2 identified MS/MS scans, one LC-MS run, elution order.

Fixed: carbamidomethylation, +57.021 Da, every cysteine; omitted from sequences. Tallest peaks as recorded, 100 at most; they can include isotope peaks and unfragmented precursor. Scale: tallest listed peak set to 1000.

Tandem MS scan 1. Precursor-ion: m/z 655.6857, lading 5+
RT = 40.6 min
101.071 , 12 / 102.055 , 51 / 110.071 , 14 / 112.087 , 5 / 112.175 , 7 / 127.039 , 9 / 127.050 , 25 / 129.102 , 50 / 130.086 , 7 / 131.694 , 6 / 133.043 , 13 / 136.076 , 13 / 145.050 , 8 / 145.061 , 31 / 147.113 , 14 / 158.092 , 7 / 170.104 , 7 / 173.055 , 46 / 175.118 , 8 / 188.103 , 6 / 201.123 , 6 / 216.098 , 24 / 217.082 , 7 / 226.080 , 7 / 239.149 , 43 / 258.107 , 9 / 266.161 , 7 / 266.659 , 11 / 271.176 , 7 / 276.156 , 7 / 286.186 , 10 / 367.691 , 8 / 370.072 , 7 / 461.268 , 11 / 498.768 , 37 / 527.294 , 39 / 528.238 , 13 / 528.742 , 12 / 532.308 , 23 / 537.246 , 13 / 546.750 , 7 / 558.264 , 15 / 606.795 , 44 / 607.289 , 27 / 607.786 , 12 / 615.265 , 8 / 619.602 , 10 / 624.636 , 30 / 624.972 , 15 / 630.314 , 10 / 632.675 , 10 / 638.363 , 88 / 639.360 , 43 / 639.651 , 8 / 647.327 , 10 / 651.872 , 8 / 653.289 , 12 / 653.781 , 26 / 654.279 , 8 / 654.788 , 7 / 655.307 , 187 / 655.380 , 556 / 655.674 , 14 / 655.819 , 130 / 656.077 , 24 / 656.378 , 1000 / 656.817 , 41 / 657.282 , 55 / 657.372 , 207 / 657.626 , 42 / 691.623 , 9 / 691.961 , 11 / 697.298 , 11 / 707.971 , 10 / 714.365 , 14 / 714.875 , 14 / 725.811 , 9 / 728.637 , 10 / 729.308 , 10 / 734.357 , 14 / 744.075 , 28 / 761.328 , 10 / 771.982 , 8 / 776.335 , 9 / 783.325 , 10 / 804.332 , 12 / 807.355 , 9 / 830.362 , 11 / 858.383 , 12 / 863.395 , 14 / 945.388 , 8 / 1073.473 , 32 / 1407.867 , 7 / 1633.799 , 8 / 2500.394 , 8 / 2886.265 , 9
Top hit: GDETDRGVDQQDGKNHAGSPGCEESDAGKEK at M+1
Confidence: 90%
Calculated monoisotopic mass: 3272.3872 Da; Cleavages seen: 17 of 30; Organism: Homo sapiens
Peak assignments: imm(Q) (101.071), imm(E) (102.055), imm(H) (110.071), imm(R-NH3) (112.087), y1-H2O (129.102), y1-NH3 (130.086), imm(C(cam)) (133.043), a2 (145.061), y1 (147.113), b2 (173.055), internal AGS (216.098), y5++ (266.659), y2 (276.156), y7++ (367.691), y4 (461.268), y5 (532.308), y6-NH3 (630.314), y6 (647.327), prec-H2O^5 (651.872), y19+++ (653.289), y12++ (653.781), y12++ isotope (654.279), y20+++ (691.623), y20+++ isotope (691.961), y13++ (697.298), b21+++ (707.971), y14++ (725.811), y7 (734.357), y15++ (761.328), b23+++ (804.332), b8 (830.362), y8 (863.395), b9 (945.388)

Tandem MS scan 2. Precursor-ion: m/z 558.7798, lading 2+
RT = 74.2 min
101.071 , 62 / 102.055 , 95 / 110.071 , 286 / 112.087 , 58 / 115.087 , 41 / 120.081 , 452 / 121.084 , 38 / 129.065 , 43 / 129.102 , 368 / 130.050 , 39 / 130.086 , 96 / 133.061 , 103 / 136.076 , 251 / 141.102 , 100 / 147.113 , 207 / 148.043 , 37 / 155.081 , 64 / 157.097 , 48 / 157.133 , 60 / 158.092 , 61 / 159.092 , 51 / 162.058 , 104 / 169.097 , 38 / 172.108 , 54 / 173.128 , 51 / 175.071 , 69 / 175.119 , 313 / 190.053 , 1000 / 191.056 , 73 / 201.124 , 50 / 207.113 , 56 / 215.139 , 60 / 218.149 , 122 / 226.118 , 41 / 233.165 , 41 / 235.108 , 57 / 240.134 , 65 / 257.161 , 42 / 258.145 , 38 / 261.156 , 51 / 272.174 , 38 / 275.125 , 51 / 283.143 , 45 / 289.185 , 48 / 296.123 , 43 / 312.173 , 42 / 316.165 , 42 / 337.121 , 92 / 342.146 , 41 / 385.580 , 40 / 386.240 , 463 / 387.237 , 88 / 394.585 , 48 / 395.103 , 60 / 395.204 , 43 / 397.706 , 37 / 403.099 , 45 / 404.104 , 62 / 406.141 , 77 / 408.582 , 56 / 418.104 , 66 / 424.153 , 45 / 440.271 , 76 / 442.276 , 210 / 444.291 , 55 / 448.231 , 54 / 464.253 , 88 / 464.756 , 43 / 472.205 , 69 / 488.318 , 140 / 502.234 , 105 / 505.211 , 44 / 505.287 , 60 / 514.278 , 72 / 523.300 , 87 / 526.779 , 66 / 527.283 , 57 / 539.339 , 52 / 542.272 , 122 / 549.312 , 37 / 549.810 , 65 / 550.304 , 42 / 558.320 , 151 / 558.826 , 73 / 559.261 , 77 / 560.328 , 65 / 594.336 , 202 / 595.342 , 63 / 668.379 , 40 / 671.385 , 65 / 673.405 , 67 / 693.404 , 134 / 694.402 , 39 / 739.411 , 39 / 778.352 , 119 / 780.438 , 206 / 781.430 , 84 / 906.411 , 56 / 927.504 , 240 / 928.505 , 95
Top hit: (ac)-M(ox)FSVAHPAAK
Confidence: 99%
Calculated monoisotopic mass: 1115.5434 Da; Cleavages seen: 9 of 9; Organism: Homo sapiens
Peak assignments: imm(H) (110.071), imm(F) (120.081), imm(F) isotope (121.084), y1-H2O (129.102), y1-NH3 (130.086), internal PA-CO (141.102), y1 (147.113), a1 (162.058), internal PA (169.097), b1 (190.053), b1 isotope (191.056), y2-NH3 (201.124), internal FS-CO (207.113), y2 (218.149), internal FS (235.108), internal PAA (240.134), internal SVA (258.145), y3 (289.185), b2 (337.121), y4 (386.240), internal SVAH (395.204), b3-H2O (406.141), b3 (424.153), y9++ (464.253), y9++ isotope (464.756), b4-H2O (505.211), y5 (523.300), prec-CH4SO++ (526.779), prec-CH4SO++ isotope (527.283), y6 (594.336), y6 isotope (595.342), y7 (693.404), y7 isotope (694.402), y8 (780.438), y9 (927.504), y9 isotope (928.505)

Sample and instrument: Origin (species): Homo sapiens. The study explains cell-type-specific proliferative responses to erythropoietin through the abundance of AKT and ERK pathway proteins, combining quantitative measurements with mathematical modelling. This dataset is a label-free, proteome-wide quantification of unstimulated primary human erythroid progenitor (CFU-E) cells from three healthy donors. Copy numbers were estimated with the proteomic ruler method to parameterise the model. Recorded for this sample: strain: primary erythroid progenitor (CFU-E) cells; material: whole cell lysate; clinical group: healthy donor; treatment: unstimulated, growth factor deprived; method: label-free LC-MS/MS, Q Exactive. The proteins underwent trypsin digestion. Fragmentation used: HCD.